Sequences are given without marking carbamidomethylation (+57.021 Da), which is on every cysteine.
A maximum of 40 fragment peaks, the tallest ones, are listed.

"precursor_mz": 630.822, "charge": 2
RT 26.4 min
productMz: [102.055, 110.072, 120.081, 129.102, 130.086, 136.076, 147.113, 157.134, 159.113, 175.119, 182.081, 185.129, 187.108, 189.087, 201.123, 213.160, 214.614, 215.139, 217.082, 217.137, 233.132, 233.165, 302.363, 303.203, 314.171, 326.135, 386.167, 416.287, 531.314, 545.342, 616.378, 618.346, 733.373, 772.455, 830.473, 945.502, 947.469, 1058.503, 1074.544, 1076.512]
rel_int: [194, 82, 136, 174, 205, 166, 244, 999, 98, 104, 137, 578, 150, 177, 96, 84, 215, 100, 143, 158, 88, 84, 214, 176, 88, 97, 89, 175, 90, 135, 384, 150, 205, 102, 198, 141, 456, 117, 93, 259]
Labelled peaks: -
Match: no reliable match
Observed mass: 1259.629 Da

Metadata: The origin of the sample is Legionella pneumophila. Sucrose gradient membrane fractionation into 12 fractions, optional 8 M urea extraction, SDS-PAGE, in-gel trypsin/chymotrypsin digestion; Easy-nLC 1200 reversed phase 57 or 87 min gradient, Q Exactive HF data-dependent HCD. Protease for the digest: trypsin. Precursor fragmentation: HCD.